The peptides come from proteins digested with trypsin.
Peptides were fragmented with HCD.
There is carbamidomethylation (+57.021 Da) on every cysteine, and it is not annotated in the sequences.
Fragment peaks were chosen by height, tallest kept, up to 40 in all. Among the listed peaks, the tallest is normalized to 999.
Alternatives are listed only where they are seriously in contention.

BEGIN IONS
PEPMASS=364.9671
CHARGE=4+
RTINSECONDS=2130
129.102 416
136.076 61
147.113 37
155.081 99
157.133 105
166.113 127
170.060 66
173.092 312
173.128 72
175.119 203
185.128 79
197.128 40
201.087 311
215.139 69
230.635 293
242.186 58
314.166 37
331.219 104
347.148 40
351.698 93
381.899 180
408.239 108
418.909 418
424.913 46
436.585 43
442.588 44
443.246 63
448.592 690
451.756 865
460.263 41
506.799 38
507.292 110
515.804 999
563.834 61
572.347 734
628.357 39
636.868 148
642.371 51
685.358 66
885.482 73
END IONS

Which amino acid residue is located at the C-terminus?
Arginine, written R.

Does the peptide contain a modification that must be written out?
Negative.

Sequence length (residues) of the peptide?
Number of residues: 12.

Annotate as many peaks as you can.
515.804 = y8++ | 451.756 = y7++ | 572.347 = y9++ | 448.592 = y11+++ | 173.092 = internal AE-CO | 201.087 = internal AE | 230.635 = y3++ | 175.119 = y1 | 381.899 = y9+++ | 636.868 = y10++ | 166.113 = y2++ | 507.292 = y8-NH3++ | 408.239 = y6++ | 157.133 = a2 | 331.219 = y2 | 351.698 = y5++ | 185.128 = b2 | 885.482 = y7-NH3 | 685.358 = y5-NH3 | 443.246 = y7-NH3++ | 563.834 = y9-NH3++ | 242.186 = internal IK | 424.913 = y10+++ | 460.263 = y3 | 628.357 = y10-NH3++ | 506.799 = y8-H2O++

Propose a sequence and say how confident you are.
{"IAEIKSLLEERR": 0.99}

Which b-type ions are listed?
b2.

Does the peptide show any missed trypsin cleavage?
2, C-terminal to K5 and R11.

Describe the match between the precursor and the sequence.
The theoretical m/z is 364.9675, which gives an error of -1.1 ppm.

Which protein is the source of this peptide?
SAGA-associated factor 29 (SGF29, Q96ES7), residues 84 to 95.